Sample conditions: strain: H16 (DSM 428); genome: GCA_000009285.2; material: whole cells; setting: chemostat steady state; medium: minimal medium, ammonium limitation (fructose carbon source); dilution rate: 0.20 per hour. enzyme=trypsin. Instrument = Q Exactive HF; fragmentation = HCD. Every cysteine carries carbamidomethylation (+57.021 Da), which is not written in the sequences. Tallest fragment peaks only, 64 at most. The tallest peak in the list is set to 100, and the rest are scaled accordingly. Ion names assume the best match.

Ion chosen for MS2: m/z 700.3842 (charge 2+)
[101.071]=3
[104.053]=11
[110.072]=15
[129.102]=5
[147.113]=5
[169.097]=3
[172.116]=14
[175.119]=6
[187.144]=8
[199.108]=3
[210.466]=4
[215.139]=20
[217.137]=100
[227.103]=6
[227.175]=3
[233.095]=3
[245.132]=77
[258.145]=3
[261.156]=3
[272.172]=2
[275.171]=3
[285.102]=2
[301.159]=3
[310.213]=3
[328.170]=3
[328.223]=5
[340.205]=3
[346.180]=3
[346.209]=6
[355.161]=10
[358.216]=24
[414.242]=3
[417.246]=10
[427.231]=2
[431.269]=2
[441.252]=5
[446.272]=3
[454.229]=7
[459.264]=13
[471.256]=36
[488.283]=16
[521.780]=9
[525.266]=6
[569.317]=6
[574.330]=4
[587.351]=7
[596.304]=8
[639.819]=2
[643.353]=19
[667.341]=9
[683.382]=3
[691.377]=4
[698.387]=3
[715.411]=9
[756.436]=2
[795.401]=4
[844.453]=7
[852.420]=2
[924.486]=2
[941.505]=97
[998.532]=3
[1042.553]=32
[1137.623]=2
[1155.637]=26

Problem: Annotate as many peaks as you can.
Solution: 147.11 [y1 +K], 275.17 [y2 +Q], 346.21 [y3 +A], 417.25 [y4 +A], 488.28 [y5 +A], 587.35 [y6 +V], 715.41 [y7 +Q], 844.45 [y8 +E], 941.51 [y9 +P], 471.26 [y9++], 1042.55 [y10 +T], 521.78 [y10++], 1155.64 [y11 +L], 245.13 [b2 +MI], 358.22 [b3 +L], 459.26 [b4 +T], 129.10 [y1-H2O], 258.15 [y2-NH3], 698.39 [y7-NH3], 924.49 [y9-NH3], 1137.62 [y11-H2O], 569.32 [y11-H2O++], 340.21 [b3-H2O], 441.25 [b4-H2O], 795.40 [b7-H2O], 217.14 [a2], 431.27 [a4], 691.38 [precursor-H2O++], 187.14 [internal LT-CO], 199.11 [internal TP], 215.14 [internal LT], 227.10 [internal PE], 227.18 [internal IL], 310.21 [internal ILT-H2O], 328.22 [internal ILT], 355.16 [internal PEQ], 454.23 [internal PEQV], 525.27 [internal PEQVA], 596.30 [internal PEQVAA], 101.07 [Q immonium], 104.05 [M immonium]

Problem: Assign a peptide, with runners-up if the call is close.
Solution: MILTPEQVAAAQK, 99%

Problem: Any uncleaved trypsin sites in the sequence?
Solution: Count: 0.

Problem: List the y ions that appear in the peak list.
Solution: y1, y2, y3, y4, y5, y6, y7, y8, y9, y10 and y11.